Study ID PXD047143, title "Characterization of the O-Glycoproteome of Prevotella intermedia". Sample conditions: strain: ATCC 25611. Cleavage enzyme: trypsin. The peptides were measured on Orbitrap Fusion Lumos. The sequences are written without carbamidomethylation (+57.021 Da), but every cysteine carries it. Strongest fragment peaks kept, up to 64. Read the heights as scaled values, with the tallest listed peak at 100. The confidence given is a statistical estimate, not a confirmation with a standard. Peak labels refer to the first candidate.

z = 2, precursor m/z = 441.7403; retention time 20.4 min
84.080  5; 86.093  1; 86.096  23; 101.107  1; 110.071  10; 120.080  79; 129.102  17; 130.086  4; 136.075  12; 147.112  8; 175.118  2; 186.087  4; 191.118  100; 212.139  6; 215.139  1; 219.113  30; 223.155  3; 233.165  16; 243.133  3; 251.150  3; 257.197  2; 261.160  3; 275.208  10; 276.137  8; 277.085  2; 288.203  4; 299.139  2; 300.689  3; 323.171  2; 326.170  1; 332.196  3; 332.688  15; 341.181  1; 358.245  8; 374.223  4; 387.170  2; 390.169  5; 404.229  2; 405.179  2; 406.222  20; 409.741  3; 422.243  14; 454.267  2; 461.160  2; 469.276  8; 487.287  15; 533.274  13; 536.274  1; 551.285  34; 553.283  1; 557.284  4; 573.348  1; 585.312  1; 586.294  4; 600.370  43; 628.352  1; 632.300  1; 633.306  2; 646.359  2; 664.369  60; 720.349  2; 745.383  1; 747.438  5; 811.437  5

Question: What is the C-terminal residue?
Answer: K, lysine.

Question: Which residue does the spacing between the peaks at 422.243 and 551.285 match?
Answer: The residue mass of glutamate (E) is 129.043, which matches the gap of 129.042.

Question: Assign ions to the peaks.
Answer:
K-NH3 immonium	84.080
L/I immonium	86.096
K immonium	101.107
F immonium	120.080
y(1)-H2O	129.102
y(1)-NH3	130.086
y(1)	147.112
a(2)	191.118
int(IE-CO)	215.139
b(2)	219.113
int(FI-CO)	233.165
int(IE)	243.133
y(2)-H2O	257.197
int(FI)	261.160
y(2)	275.208
int(M[+15.9949]K)	276.137
int(EM[+15.9949])	277.085
y(5)-CH4SO²⁺	300.689
b(3)	332.196
y(5)²⁺	332.688
y(3)-CH4SO	358.245
y(6)-CH4SO²⁺	374.223
int(EM[+15.9949]K-H2O)	387.170
int(IEM[+15.9949])	390.169
y(3)-H2O	404.229
int(EM[+15.9949]K)	405.179
y(6)²⁺	406.222
prec-CH4SO²⁺	409.741
y(3)	422.243
y(4)-CH4SO	487.287
y(4)-H2O	533.274
y(4)	551.285
y(5)-CH4SO	600.370
y(5)-H2O	646.359
y(5)	664.369
y(6)-CH4SO	747.438
y(6)	811.437

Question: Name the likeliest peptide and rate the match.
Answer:
  AFIEM[+15.9949]KK	near certain, 99%

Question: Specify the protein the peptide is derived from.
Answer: Peptidase S41 (CTM58_08810, A0A2M8TWB3), residues 218 to 224; it is shared, with other genes numbering 10.

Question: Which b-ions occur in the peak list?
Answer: b2 and b3.

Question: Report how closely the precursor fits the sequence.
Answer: From the calculated m/z, 441.7413, an error of -2.3 ppm follows.

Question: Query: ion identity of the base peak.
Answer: The signal at m/z 191.118 is annotated a(2): the first 2 residues (AF), charge 1+, minus CO.